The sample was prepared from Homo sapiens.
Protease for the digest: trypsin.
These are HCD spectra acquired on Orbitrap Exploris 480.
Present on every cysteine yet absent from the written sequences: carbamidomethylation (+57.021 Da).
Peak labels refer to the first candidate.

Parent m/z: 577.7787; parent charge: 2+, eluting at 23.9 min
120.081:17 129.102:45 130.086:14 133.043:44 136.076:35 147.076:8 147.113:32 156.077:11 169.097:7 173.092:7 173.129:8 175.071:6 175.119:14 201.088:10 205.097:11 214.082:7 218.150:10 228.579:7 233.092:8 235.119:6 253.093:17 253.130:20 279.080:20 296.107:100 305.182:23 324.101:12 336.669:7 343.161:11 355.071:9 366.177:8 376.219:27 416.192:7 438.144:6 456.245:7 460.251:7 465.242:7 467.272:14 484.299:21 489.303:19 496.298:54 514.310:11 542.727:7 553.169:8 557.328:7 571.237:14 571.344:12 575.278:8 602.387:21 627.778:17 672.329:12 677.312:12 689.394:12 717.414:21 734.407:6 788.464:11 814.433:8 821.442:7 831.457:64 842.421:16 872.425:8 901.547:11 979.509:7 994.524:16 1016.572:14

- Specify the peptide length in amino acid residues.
  It has 10 residues.

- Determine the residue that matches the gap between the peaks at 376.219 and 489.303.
  It works out to 113.084, which fits leucine or isoleucine (L/I) (residue mass 113.084).

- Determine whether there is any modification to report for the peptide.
  None to report.

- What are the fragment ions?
  y1-H2O	129.102
y1-NH3	130.086
a1	133.043
imm. Y	136.076
y1	147.113
y2	218.150
a2	296.107
y3	305.182
b2	324.101
internal NDL	343.161
y4	376.219
b3	438.144
internal NDLL	456.245
y5	489.303
b4	553.169
y6	602.387
y7	717.414
y8-NH3	814.433
y8	831.457
y9	994.524

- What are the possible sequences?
  CYNDLLASAK
Confidence: very high
Also possible: -